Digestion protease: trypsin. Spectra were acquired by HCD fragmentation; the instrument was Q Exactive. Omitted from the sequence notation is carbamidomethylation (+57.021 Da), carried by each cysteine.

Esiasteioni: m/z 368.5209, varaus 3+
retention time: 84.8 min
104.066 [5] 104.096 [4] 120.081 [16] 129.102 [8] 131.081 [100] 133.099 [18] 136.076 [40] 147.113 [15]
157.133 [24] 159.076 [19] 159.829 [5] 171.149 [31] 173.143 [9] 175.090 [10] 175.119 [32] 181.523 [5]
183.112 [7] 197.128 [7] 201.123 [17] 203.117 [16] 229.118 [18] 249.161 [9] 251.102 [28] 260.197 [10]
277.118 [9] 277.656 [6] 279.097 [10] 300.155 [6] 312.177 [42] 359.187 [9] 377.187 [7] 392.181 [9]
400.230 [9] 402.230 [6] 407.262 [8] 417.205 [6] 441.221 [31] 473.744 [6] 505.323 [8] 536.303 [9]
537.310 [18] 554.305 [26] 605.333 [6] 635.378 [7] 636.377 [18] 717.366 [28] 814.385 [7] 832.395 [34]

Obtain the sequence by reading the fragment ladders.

A precursor at m/z 368.5209 with charge 3+ means a neutral mass of 1102.541 Da.

y ladder, read from the C-terminal end, beginning with water plus a proton (19.018):
y1 175.119: +156.101 = R
y2 312.177: +137.058 = H
y3 441.221: +129.044 = E
y4 554.305: +113.084 = L/I
y5 717.366: +163.061 = Y
y6 832.395: +115.029 = D
From the last y ion up to MH+: 271.15 = a stretch of undetermined residues

Putting the steps together: (271.15 Da)DYLEHR. This is not a full sequence. L stands for leucine or isoleucine, which have the same mass.

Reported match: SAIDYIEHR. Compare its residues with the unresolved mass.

271.15: SAI, 271.153 by calculation
The whole peptide comes to 1102.541 Da, against 1102.541 measured.

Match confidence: confident
Marked peaks:
131.081: a2
312.177: y2
136.076: imm(Y)
832.395: y6
175.119: y1
441.221: y3
717.366: y5
251.102: int DY-CO
554.305: y4
159.076: b2
229.118: int ID
201.123: int ID-CO
279.097: int DY
392.181: int IDY
359.187: y5 2+
814.385: y6-H2O
300.155: int AID
277.656: y4 2+